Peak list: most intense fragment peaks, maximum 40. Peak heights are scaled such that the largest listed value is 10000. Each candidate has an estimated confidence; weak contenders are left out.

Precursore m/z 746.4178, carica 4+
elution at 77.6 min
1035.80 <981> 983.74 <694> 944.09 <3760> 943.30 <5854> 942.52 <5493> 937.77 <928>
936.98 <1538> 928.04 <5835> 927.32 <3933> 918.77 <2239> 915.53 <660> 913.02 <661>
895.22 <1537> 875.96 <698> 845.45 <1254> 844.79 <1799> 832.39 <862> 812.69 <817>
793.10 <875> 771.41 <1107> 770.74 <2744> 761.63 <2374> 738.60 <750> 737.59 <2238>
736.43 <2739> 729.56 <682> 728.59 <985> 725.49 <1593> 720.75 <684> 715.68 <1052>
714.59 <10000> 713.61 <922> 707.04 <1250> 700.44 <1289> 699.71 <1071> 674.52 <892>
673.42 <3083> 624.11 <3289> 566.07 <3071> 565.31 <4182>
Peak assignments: 673.42 [y4], 624.11 [y12(3+)], 1035.80 [y14(2+)], 728.59 [y15(3+)], 793.10 [b11(2+)], 927.32 [b14(2+)], 832.39 [b18(3+) or b12-H2O(2+)], 674.52 [y4 iso1]
First choice: [+229.1629]-AC[+125.0477]ALSIAESC[+125.0477]RPGDK[+229.1629]VPSIK[+229.1629]
Estimated probability: 99%
Alternatives: none
Chemical formula: C122[13C]12H223N30[15N]3O38S2 | Calculated monoisotopic mass: 2981.6287 Da | Precursor mass error: +4.5 ppm | Intensity explained: 17% | Bond coverage: 6 of 19 | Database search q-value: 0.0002 | From protein: Succinate dehydrogenase [ubiquinone] flavoprotein subunit, mitochondrial (Sdha, Q8K2B3) | Position in protein: 466-485

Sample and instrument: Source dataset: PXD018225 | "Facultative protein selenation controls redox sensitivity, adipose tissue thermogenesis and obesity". The sample analysed here came from Mus musculus. Digestion was done with trypsin. Instrument: LTQ Orbitrap Velos, CID. Low-resolution MS/MS; allow 0.5 m/z on fragment masses.